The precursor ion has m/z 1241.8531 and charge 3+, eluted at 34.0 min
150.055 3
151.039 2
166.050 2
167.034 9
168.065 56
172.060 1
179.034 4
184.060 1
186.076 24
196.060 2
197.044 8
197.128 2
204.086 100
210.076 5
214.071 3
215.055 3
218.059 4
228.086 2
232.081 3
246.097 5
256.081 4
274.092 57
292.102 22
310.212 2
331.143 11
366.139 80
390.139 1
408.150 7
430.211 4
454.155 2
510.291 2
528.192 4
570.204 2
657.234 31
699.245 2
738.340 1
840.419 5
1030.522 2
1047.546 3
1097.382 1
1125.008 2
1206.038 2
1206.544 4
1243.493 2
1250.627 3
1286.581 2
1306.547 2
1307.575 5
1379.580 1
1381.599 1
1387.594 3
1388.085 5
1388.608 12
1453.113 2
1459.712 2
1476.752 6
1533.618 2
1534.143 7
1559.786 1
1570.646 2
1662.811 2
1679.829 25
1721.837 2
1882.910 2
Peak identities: ox HexNAc-2H2O (168.065); ox HexNAc-H2O (186.076); internal VP (197.128); ox HexNAc (204.086); b2 (218.059); ox NeuAc-H2O (274.092); ox NeuAc (292.102); internal LVP (310.212); b3 (331.143); ox HexHexNAc (366.139); b4 (430.211); internal PVLAE (510.291); ox Hex2HexNAc (528.192); ox HexHexNAcNeuAc (657.234); y6 (738.340); Y1++ (840.419); y9-NH3 (1030.522); y9 (1047.546); Y0 (1476.752); Y1 (1679.829); Y2 (1882.910)
ID: C[+57.0215]GLVPVLAENYN[+2245.7990]K with an M+1 precursor
Chance of being right: 90%
Bonds covered: 4 of 12; Precursor neutral mass: 3722.537 Da (M+1 peak); Order not fixed by the main ion series: C1-G2, P5-L7, A8-K13

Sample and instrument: Sample details: material: plasma. Protein cleavage by trypsin. Precursor fragmentation: HCD.